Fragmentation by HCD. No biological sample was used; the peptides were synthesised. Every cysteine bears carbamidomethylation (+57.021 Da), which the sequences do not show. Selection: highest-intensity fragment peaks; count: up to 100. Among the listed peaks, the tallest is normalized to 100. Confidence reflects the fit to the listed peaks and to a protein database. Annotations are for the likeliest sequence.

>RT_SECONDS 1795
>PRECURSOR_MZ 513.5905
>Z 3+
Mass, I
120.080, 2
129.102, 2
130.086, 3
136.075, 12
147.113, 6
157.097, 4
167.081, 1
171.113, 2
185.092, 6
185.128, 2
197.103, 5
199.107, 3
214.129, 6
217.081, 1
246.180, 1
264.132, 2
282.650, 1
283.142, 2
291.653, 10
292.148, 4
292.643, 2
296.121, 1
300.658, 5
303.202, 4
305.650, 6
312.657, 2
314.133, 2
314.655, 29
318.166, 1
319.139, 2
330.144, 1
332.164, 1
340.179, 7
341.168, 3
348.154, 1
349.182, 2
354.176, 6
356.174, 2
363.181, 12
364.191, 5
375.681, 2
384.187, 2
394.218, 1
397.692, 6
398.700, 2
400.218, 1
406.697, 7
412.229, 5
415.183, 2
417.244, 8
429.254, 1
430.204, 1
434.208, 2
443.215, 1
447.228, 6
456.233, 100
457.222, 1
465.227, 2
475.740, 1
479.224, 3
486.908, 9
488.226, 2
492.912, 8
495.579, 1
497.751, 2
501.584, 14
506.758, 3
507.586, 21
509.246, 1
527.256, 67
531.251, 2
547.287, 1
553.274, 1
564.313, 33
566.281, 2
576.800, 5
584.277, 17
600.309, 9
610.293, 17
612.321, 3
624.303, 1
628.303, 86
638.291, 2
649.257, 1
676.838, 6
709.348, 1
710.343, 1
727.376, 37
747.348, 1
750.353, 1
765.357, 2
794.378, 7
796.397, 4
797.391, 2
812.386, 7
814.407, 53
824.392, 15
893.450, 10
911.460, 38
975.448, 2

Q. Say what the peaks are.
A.
147.113 y1
246.180 y2
303.202 y3
417.244 y4
564.313 y5
727.376 y6
364.191 y6^2
814.407 y7
911.460 y8
456.233 y8^2
506.758 y9^2
214.129 b2
412.229 b4
527.256 b5
264.132 b5^2
628.303 b6
314.655 b6^2
363.181 b7^2
812.386 b8
406.697 b8^2
975.448 b9
488.226 b9^2
129.102 y1-H2O
130.086 y1-NH3
400.218 y4-NH3
547.287 y5-NH3
710.343 y6-NH3
796.397 y7-H2O
398.700 y7-H2O^2
893.450 y8-H2O
447.228 y8-H2O^2
497.751 y9-H2O^2
197.103 b2-NH3
394.218 b4-H2O
509.246 b5-H2O
610.293 b6-H2O
305.650 b6-H2O^2
354.176 b7-H2O^2
794.378 b8-H2O
397.692 b8-H2O^2
479.224 b9-H2O^2
638.291 b12-H2O^2
600.309 a6
507.586 precursor-H2O^3
157.097 int. GV
167.081 int. PS-H2O
171.113 int. PT-CO
185.092 int. PS
199.107 int. PT
217.081 int. TD
296.121 int. PTD-H2O
314.133 int. PTD
319.139 int. FNG
330.144 int. PSY-H2O
348.154 int. PSY
415.183 int. PTDT
120.080 immonium F
136.075 immonium Y

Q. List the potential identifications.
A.
#1 GRPTDTPSYFNGVK | 99%

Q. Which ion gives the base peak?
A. The peak at m/z 456.233 belongs to y8^2, i.e. the last 8 residues (PSYFNGVK), charge 2+.

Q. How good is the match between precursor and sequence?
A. By calculation the m/z is 513.5914, which means an error of -1.8 ppm.

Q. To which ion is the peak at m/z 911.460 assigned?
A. The ion at m/z 911.460 is y8, corresponding to the last 8 residues (PSYFNGVK), charge 1+.